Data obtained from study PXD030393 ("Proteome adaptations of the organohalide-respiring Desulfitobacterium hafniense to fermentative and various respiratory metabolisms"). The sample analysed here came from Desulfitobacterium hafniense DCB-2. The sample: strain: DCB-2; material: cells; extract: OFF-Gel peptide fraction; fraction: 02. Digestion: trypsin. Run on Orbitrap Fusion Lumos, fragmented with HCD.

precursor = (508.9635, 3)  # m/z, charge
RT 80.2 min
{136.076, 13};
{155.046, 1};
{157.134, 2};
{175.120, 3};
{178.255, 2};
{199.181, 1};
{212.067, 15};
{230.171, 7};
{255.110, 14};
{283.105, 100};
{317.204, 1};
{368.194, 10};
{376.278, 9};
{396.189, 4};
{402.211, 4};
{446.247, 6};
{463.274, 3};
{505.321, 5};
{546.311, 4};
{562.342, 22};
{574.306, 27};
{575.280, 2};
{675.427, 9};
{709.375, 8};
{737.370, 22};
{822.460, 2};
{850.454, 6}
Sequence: [+229.1629]-SEQYLLGEK[+229.1629] (99%)
Modified residues: a TMT 6/10/11-plex tag on the N-terminus and a TMT 6/10/11-plex tag on K9 | Intensity explained: 47% | Bond coverage: 8 of 8 | Residues whose order the peaks leave open: none
Matched peaks: 376.278: y1 | 505.321: y2 | 562.342: y3 | 675.427: y4 | 317.204: b1 | 446.247: b2 | 574.306: b3 | 737.370: b4 | 850.454: b5 | 546.311: a3 | 709.375: a4 | 822.460: a5 | 136.076: Imm-Y | 230.171: cleaved tag